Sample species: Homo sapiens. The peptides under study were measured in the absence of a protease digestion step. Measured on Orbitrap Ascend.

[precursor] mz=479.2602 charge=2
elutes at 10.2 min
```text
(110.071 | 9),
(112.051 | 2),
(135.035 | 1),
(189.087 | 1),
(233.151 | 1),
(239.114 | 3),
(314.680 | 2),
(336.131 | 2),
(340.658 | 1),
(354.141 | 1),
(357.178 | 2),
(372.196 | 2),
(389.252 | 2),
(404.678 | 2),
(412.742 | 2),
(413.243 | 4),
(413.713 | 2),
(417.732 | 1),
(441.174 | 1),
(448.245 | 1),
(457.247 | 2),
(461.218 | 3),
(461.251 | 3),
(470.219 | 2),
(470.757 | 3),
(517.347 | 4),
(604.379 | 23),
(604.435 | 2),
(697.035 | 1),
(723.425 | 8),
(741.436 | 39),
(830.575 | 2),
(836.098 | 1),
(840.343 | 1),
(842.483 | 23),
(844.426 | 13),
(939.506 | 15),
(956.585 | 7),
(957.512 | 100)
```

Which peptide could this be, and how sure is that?
DTHSKRTL, 0.99

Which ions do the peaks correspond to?
H immonium (110.071) | a2 (189.087) | y2 (233.151) | b3-H2O (336.131) | b3 (354.141) | y3 (389.252) | y7-H2O^2 (412.742) | b7^2 (413.713) | b4 (441.174) | y4 (517.347) | y5 (604.379) | y6-H2O (723.425) | y6 (741.436) | y7 (842.483) | parent (957.512)

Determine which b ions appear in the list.
b3, b4 and b7.

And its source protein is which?
Vimentin (VIM, P08670), residues 435 to 442.

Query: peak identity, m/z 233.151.
That's y2 at m/z 233.151, in other words the last 2 residues (TL), charge 1+.

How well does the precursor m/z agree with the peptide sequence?
The mass error is +2.0 ppm, as the calculated m/z is 479.2592.